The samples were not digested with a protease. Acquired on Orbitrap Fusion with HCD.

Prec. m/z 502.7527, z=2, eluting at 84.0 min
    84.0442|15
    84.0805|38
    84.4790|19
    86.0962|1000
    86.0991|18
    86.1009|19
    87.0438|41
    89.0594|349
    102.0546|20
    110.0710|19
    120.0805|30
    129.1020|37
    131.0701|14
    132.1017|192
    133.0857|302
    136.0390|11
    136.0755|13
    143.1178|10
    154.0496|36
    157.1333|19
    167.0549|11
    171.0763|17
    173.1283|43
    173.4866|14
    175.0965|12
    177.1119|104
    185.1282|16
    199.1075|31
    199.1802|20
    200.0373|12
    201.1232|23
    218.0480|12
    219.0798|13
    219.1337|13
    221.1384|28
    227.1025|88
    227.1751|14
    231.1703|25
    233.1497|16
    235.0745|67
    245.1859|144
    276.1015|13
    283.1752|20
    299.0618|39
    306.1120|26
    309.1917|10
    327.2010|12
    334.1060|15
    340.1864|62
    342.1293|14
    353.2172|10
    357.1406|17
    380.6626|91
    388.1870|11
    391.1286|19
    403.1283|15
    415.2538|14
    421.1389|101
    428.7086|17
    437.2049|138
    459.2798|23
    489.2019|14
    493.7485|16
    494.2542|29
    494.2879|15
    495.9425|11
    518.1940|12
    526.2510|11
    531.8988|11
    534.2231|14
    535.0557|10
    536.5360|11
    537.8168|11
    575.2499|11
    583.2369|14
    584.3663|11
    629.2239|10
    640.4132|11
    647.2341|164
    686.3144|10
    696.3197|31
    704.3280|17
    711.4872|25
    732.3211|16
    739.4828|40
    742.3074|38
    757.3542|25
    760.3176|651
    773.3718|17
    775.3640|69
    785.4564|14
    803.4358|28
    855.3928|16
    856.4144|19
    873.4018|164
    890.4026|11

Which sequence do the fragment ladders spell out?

The precursor ion at m/z 502.7527 carries charge 2+, so its neutral mass is 1003.491 Da.

The y series is read from the C-terminus and starts from water plus a proton (19.018):
y1 132.1017: +113.0839 = L/I
y2 245.1859: +113.0842 = L/I
y 584.3663: +339.1804 = unidentified residues
The whole peptide (MH+) lies 420.13 above the last y ion, matching unidentified residues

b series from the N-terminal end, starting value H+ (1.007):
b2 235.0745: +234.0672 = a gap that fits C + M, or M(+15.99) + S (order open)
b3 306.1120: +71.0375 = A
b4 421.1389: +115.0269 = D
b5 518.1940: +97.0551 = P
b6 647.2341: +129.0401 = E
b7 760.3176: +113.0835 = L/I
b8 873.4018: +113.0842 = L/I
Going from the last b ion to the whole peptide (MH+ minus water): 113.09 = L/I

From these steps alone: [234.0672]ADPELLL. L is written for L/I.

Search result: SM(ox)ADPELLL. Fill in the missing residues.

- SM(ox): calculated 234.067, observed 234.0672
The whole peptide comes to 1003.490 Da, against 1003.491 measured.

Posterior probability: 99%
Ions assigned:
- imm E-H2O, 84.0442
- imm L/I, 86.0962
- imm E, 102.0546
- y1, 132.1017
- b2-CH4SO, 171.0763
- int(PE-CO), 199.1075
- int(M(ox)A), 219.0798
- int(PE), 227.1025
- y2-H2O, 227.1751
- b2, 235.0745
- y2, 245.1859
- b3, 306.1120
- int(M(ox)AD), 334.1060
- int(PEL), 340.1864
- int(DPE), 342.1293
- b4-CH4SO, 357.1406
- b4-H2O, 403.1283
- b4, 421.1389
- precursor-H2O²⁺, 493.7485
- b5, 518.1940
- b6-CH4SO, 583.2369
- y5, 584.3663
- b6-H2O, 629.2239
- b6, 647.2341
- b7-CH4SO, 696.3197
- a7, 732.3211
- b7-H2O, 742.3074
- b7, 760.3176
- b8-H2O, 855.3928
- b8, 873.4018